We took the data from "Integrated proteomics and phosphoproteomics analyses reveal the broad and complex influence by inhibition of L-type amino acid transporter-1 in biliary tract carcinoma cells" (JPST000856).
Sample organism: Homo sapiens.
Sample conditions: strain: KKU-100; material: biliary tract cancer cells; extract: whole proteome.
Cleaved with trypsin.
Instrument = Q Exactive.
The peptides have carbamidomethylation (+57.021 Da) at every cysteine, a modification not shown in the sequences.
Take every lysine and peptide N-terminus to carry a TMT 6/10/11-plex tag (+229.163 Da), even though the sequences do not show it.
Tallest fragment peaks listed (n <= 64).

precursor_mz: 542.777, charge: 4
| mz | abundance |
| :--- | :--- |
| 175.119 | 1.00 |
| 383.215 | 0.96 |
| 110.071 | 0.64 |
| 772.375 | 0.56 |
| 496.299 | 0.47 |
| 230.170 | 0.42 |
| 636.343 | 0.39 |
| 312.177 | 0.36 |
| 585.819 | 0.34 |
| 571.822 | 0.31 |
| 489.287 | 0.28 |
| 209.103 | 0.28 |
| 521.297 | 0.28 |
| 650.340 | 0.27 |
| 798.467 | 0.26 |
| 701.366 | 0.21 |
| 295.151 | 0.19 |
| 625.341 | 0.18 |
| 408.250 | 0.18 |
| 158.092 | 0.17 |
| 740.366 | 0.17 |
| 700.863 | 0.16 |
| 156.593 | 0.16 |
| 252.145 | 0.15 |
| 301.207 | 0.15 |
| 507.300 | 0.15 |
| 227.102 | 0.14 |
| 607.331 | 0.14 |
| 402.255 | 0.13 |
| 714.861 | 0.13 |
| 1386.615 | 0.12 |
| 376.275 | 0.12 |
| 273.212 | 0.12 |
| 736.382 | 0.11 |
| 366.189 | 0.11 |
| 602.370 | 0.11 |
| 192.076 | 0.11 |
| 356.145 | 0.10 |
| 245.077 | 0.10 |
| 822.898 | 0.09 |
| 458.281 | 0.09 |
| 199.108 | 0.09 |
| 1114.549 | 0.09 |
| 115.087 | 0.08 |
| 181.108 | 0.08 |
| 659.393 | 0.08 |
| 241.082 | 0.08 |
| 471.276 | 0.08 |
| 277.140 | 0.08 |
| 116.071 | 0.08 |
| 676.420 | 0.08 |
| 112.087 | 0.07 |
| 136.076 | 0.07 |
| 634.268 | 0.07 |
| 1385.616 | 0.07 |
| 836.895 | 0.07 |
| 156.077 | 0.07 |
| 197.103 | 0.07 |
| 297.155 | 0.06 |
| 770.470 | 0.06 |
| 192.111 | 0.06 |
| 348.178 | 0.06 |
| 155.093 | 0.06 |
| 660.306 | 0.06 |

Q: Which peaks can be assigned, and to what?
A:
- y1 +R, 175.119
- y2 +H, 312.177
- y2^2+, 156.593
- y3 +A, 383.215
- y3^2+, 192.111
- y4 +L, 496.299
- y5 +E, 625.341
- y6 +D, 740.366
- b1 +A, 301.207
- b2 +T, 402.255
- b3 +S, 489.287
- b4 +L, 602.370
- b5 +G, 659.393
- b6^2+ +R, 408.250
- b8^2+ +PE, 521.297
- b9^2+ +E, 585.819
- b10^2+ +E, 650.340
- b11^2+ +E, 714.861
- b12^2+ +D, 772.375
- b13^2+ +E, 836.895
- y1-NH3, 158.092
- y2-NH3, 295.151
- y3-NH3, 366.189
- y5-H2O, 607.331
- b3-H2O, 471.276
- b6-NH3, 798.467
- a1, 273.212
- int(AH-CO), 181.108
- int(PE-CO), 199.108
- int(AH), 209.103
- int(PE), 227.102
- int(ED), 245.077
- int(PEE), 356.145
- H immonium, 110.071
- R-NH3 immonium, 112.087
- cleaved tag, 230.170

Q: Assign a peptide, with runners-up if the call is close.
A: ATSLGRPEEEEDELAHR
Est. probability: 99%